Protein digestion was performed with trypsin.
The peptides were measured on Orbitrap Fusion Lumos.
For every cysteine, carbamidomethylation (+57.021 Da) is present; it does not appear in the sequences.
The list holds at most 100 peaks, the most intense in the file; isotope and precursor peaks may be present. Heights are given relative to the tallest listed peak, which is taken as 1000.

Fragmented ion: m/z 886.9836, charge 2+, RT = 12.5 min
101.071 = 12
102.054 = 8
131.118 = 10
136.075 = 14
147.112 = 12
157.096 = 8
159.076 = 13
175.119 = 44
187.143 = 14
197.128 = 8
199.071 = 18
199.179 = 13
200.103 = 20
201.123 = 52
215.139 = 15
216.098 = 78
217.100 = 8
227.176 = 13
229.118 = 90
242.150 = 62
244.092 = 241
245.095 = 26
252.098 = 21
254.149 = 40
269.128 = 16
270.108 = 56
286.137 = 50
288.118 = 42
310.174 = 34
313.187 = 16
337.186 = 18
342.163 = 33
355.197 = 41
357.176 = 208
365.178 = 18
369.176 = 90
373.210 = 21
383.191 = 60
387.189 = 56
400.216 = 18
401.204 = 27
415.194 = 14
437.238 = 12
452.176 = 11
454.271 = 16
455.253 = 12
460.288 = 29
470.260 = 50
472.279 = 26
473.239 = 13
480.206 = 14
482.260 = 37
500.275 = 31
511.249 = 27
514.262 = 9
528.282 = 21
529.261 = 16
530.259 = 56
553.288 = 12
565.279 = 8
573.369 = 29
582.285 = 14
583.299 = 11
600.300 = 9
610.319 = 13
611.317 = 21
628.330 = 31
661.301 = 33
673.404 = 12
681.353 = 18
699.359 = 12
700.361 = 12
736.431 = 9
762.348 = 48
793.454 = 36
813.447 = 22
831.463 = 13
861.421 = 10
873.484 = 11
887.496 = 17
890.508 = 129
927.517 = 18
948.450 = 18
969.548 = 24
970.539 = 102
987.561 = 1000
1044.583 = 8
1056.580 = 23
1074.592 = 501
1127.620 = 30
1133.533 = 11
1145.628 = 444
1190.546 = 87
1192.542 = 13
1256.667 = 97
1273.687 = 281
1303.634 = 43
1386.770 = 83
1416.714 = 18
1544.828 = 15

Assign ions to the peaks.
175.119	y1
460.288	y4
573.369	y5
736.431	y6
793.454	y7
890.508	y8
987.561	y9
1074.592	y10
1145.628	y11
1273.687	y12
1386.770	y13
1544.828	y15
229.118	b2
286.137	b3
387.189	b4
500.275	b5
628.330	b6
699.359	b7
873.484	y8-NH3
969.548	y9-H2O
970.539	y9-NH3
1056.580	y10-H2O
1127.620	y11-H2O
1256.667	y12-NH3
369.176	b4-H2O
482.260	b5-H2O
610.319	b6-H2O
681.353	b7-H2O
201.123	a2
472.279	a5
159.076	internal GT
187.143	internal TL-CO
197.128	internal TL-H2O
200.103	internal QA
215.139	internal TL
242.150	internal LQ
270.108	internal EGT-H2O
288.118	internal EGT
313.187	internal LQA
400.216	internal GTLQ
401.204	internal EGTL
415.194	internal PPGY
528.282	internal PPGYL
101.071	imm(Q)
102.054	imm(E)
136.075	imm(Y)

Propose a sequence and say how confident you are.
VEGTLQASPPGYLTALR (prob. 0.99)

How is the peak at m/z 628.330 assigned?
m/z 628.330 = b6; the first 6 residues (VEGTLQ), charge 1+.

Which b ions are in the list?
b2, b3, b4, b5, b6 and b7.